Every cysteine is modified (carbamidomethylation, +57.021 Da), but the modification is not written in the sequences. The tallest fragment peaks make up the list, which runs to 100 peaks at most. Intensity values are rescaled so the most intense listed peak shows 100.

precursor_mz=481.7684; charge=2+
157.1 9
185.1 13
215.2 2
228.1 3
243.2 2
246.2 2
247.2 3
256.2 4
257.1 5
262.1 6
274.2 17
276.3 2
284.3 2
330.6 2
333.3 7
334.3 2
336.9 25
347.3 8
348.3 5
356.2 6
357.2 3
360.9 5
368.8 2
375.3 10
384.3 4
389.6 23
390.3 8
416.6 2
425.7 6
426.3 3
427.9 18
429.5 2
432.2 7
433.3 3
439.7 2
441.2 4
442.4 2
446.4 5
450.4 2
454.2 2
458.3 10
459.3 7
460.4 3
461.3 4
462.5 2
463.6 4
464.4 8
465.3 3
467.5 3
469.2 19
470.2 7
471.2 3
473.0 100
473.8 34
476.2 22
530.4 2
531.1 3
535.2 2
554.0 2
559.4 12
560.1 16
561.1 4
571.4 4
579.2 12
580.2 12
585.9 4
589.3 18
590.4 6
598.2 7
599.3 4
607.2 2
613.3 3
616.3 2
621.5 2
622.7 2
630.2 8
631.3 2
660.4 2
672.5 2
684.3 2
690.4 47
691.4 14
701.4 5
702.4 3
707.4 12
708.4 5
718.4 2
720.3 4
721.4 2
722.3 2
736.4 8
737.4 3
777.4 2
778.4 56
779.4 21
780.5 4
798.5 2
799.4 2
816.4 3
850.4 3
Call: ALAQFVADK (high, 99%)
Modified residues: none
Precursor error: -1.1 ppm
Matched intensity: 47%
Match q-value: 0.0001
Order taken from the database: A1-L2
Fragment matches:
157.1  a2
185.1  b2
228.1  a3
256.2  b3
262.1  y2
333.3  y3
384.3  b4
389.6  y7^2
432.2  y4
433.3  y4 iso1
473.0  precursor-18^2
531.1  b5
579.2  y5
630.2  b6
631.3  b6 iso1
690.4  y6-17
691.4  y6-17 iso1
701.4  b7
702.4  b7 iso1
707.4  y6
708.4  y6 iso1
778.4  y7
779.4  y7 iso1
798.5  b8-18
816.4  b8

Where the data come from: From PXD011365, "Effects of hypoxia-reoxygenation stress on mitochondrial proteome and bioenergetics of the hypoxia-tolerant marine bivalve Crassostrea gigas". Material from Magallana gigas was analysed. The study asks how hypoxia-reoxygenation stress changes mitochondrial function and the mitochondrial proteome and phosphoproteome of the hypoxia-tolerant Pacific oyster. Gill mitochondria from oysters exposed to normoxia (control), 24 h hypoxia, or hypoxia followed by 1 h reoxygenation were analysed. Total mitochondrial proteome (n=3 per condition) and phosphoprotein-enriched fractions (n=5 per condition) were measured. The sample: material: gill mitochondria; extract: phosphoprotein-enriched mitochondrial proteins. Proteins were subjected to digestion with trypsin. Fragment m/z values are accurate only to about 0.5.